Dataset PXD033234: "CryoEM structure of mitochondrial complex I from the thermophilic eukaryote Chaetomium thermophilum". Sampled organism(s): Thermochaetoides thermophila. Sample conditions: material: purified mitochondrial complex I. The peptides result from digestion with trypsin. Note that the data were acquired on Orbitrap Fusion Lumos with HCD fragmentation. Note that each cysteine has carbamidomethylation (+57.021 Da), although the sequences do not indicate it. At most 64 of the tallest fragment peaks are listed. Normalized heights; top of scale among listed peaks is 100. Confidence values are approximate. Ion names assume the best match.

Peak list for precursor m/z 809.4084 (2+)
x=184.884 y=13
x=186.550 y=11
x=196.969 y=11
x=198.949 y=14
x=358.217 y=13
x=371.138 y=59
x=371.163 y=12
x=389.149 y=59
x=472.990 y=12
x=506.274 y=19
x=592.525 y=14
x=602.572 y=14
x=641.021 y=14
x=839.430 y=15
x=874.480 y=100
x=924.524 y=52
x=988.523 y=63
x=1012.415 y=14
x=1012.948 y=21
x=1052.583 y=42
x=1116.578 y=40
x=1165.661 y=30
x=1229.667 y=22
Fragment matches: 506.274 y(4) | 874.480 y(8) | 988.523 y(9) +N | 1116.578 y(10) +Q | 1229.667 y(11) +I | 389.149 b(3) +EMQ | 924.524 y(9)-CH4SO | 1052.583 y(10)-CH4SO | 1165.661 y(11)-CH4SO | 371.138 b(3)-H2O
Ranking: {"EMQIQNPTAVM[Oxidation]IAR": "90%"}
Mods: oxidation on M11
Molecular formula: C67H116N20O22S2
Explained intensity: 73%
Cleavages seen: 5 of 13
From protein: T-complex protein 1 subunit zeta (CTHT_0019120, G0S2Z9)
Organism: Chaetomium thermophilum
Residues whose order the peaks leave open: E1-Q3, P7-V10, M11-R14